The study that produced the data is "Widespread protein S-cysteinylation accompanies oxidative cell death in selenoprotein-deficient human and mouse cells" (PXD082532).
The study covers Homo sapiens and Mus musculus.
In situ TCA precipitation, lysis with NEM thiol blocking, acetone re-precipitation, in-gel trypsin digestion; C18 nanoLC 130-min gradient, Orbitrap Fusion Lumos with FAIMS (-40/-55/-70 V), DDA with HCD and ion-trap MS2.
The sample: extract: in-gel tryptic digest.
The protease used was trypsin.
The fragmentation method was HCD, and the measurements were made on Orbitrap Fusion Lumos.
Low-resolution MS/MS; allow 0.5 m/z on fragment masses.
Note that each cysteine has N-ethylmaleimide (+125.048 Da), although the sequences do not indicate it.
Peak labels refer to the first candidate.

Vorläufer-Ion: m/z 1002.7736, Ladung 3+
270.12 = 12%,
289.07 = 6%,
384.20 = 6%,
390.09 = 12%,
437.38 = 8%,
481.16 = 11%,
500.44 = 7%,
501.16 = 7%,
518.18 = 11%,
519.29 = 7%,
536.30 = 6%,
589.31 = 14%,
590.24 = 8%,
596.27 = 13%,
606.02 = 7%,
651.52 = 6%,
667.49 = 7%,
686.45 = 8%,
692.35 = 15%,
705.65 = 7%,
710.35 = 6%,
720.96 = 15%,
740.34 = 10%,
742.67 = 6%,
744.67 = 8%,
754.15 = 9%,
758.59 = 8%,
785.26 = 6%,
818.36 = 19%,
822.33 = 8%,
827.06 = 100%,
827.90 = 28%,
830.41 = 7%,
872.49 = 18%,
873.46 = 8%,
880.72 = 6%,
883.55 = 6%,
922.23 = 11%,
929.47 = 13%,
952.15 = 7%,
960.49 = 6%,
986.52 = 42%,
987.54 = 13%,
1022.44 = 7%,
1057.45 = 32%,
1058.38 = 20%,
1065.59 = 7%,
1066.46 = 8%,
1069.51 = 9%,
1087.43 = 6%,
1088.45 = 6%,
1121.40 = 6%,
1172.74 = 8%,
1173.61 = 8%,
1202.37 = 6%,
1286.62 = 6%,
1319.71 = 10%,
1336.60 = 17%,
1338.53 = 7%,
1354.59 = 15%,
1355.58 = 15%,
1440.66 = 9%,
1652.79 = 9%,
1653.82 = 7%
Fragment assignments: 289.07 (y3); 390.09 (y4); 589.31 (y7); 872.49 (y10); 929.47 (y11); 986.52 (y12); 1057.45 (y13); 1286.62 (y16); 692.35 (y17++); 1440.66 (y18); 720.96 (y18++); 1652.79 (y20); 827.06 (y20++); 883.55 (y21++); 960.49 (y23++); 1066.46 (y26++); 1087.43 (b14); 1354.59 (b17); 1069.51 (b14-H2O); 1336.60 (b17-H2O); 518.18 (b7 or y6); 818.36 (y20-NH3++ or y20-H2O++); 873.46 (y10 isotope); 987.54 (y12 isotope); 1058.38 (y13 isotope); 1355.58 (b17 isotope); 1653.82 (y20 isotope)
Proposed peptides: {"GTGGSTGDADGPGGPGIPDGPGGN(+0.98)AGGPGEAGATGGR": "85%"}
Mass error: +0.2 ppm
Backbone bonds with an ion: 14 of 36
Residues the ladder does not order: G1-G11, P12-G14, P15-G16, P18-D19, G22-N24, P28-E30, A31-A33, G35-R37